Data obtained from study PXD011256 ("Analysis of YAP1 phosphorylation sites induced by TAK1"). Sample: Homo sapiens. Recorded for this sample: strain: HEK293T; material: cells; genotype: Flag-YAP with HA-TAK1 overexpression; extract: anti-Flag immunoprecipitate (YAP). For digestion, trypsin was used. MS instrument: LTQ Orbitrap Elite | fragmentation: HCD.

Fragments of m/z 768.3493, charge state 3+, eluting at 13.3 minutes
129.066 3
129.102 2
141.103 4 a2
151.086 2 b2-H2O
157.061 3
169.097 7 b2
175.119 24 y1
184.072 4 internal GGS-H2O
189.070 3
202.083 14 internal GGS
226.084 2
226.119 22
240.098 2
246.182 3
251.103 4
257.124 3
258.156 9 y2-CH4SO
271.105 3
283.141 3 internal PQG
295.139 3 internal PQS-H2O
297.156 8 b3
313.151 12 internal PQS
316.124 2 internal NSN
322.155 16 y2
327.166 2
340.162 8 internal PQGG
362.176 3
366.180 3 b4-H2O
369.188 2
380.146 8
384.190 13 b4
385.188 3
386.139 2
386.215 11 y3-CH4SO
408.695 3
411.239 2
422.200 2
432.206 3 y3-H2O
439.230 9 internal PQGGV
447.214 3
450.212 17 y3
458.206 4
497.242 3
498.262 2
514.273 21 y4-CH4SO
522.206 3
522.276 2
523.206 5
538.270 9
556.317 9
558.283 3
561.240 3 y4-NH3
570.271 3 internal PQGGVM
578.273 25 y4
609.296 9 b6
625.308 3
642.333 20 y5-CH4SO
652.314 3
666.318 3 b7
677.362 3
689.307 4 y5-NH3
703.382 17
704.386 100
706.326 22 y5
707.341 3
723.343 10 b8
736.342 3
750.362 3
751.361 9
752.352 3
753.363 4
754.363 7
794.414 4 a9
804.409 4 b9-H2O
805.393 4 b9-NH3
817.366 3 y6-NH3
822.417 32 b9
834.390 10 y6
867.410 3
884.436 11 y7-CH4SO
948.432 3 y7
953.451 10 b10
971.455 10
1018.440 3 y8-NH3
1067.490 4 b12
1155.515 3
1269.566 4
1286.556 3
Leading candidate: APQSPQGGVMGGSNSNQQQQM[Oxidation]R
Estimated confidence: almost certain
Molecular formula: C89H147N33O35S2; Theoretical neutral mass: 2302.0179 Da; Error: +3.6 ppm; Matched intensity: 56%; Backbone bonds with an ion: 16 of 21; Source protein: Transcriptional coactivator YAP1 (YAP1, P46937); Species: Homo sapiens; Order not shown by the fragments: A1-P2, P5-Q6, S13-S15